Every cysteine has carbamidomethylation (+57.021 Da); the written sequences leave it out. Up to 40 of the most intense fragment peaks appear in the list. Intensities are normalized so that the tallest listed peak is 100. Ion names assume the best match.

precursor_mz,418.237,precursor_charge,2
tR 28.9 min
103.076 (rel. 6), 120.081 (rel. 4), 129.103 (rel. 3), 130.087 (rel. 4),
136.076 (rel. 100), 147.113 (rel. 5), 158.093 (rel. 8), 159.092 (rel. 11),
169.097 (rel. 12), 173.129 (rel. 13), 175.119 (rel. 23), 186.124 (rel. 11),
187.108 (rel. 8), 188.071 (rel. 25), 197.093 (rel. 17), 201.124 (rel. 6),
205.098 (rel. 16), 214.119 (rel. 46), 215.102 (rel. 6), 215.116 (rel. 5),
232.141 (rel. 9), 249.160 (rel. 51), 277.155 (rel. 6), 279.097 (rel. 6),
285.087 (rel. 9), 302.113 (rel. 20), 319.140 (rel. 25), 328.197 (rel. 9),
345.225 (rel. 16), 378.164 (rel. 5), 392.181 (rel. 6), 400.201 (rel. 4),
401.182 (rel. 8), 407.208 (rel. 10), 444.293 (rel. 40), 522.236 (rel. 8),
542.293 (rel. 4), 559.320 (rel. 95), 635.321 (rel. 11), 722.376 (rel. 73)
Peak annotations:
y1 +R	175.12
y2 +G	232.14
y3 +I	345.23
y4 +V	444.29
y5 +D	559.32
y6 +Y	722.38
b2 +IY	277.16
b3 +D	392.18
y1-NH3	158.09
y2-NH3	215.12
y3-NH3	328.20
y5-NH3	542.29
a2	249.16
int. DV-CO	187.11
int. DV	215.10
int. YD	279.10
int. YDV	378.16
immonium Y	136.08
Proposed peptide: IYDVIGR - near certain
Modified residues: none; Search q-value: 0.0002; Observed mass: 834.459 Da; Peptide ends: one end was not made by the enzyme; Residues whose order the peaks leave open: none

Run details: The digesting enzyme was trypsin. Which instrument and fragmentation? Q Exactive HF and HCD.